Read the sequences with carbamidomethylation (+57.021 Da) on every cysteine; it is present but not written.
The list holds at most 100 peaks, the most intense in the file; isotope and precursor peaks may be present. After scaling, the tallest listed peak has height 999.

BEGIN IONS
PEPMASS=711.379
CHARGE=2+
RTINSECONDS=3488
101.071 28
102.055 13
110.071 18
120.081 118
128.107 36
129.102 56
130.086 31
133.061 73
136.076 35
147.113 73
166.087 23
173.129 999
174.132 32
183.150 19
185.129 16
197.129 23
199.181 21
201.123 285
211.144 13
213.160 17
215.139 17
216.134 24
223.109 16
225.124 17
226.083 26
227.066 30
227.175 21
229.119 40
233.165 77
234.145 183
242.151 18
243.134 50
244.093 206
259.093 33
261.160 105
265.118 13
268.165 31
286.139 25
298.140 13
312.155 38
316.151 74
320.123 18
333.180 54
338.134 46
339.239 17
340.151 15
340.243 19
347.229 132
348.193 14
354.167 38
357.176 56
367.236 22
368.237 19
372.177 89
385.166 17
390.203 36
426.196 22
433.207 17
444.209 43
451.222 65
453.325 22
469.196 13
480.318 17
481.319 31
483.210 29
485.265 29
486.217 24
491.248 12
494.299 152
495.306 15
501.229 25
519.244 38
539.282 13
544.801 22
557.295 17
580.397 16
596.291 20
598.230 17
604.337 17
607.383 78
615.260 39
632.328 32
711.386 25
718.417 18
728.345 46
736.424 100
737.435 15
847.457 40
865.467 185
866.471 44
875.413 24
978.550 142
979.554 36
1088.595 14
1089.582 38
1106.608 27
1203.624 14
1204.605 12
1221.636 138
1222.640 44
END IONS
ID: SIDQLEELFLSK (near certain, 99%)
PTMs: none
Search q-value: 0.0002
Species: Saccharomyces cerevisiae
Specificity: one end was not made by the enzyme
Order taken from the database: S1-I2
Assignments: [(173.129, "a2"), (201.123, "b2"), (244.093, "DQ internal"), (865.467, "y7"), (234.145, "y2"), (494.299, "y4"), (978.550, "y8"), (1221.636, "y10"), (347.229, "y3"), (120.081, "Imm-F"), (261.160, "LF internal"), (736.424, "y6"), (372.177, "LEE internal"), (607.383, "y5"), (233.165, "LF-CO internal"), (316.151, "b3"), (147.113, "y1"), (357.176, "IDQ internal"), (129.102, "y1-H2O"), (243.134, "LE internal"), (866.471, "y7 13C"), (1222.640, "y10 13C"), (444.209, "b4"), (847.457, "y7-H2O"), (229.119, "ID internal"), (519.244, "EELF internal"), (1089.582, "y9-NH3"), (354.167, "LEE-H2O internal"), (390.203, "ELF internal"), (979.554, "y8 13C"), (259.093, "EE internal"), (174.132, "a2 13C"), (130.086, "y1-NH3"), (101.071, "Imm-Q"), (1106.608, "y9"), (486.217, "DQLE internal"), (216.134, "y2-H2O"), (426.196, "b4-H2O"), (544.801, "y9-H2O++"), (718.417, "y6-H2O"), (242.151, "QL internal"), (557.295, "b5"), (225.124, "LE-H2O internal"), (215.139, "LE-CO internal"), (495.306, "y4 13C"), (348.193, "FLS internal"), (1203.624, "y10-H2O"), (1088.595, "y9-H2O"), (298.140, "b3-H2O"), (539.282, "b5-H2O"), (102.055, "Imm-E"), (1204.605, "y10-NH3")]

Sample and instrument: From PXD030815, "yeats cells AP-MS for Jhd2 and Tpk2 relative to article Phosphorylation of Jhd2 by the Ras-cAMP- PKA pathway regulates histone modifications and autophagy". Taxonomy: Saccharomyces cerevisiae. The proteins underwent trypsin digestion. Setup: Q Exactive HF, HCD.